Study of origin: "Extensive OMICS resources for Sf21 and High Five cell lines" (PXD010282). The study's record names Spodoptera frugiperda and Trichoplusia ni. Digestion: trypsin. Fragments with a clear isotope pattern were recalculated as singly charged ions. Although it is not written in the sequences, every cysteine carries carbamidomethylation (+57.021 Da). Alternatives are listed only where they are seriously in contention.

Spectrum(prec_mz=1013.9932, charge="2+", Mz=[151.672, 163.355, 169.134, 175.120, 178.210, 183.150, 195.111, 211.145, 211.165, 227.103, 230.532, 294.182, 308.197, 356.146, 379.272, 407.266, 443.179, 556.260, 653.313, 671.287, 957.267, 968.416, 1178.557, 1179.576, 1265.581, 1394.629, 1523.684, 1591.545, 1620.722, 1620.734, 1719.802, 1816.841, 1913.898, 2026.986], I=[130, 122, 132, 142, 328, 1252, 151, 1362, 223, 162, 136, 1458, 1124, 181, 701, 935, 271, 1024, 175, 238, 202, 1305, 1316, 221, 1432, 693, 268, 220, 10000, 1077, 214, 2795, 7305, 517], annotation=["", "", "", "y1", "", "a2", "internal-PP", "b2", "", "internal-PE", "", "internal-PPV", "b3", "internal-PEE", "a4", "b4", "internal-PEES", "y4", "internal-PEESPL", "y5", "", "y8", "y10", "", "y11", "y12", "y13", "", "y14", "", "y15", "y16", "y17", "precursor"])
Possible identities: {"LPPVPEESPLPAEDSMYR": "confident, 99%"}
Mods: none | Precursor mass error: +0.1 ppm | Share of listed intensity explained: 93% | Backbone bonds with an ion: 12 of 17 | Neutral mass: 2025.972 Da | Order taken from the database: P9-L10, P11-E13, S15-Y17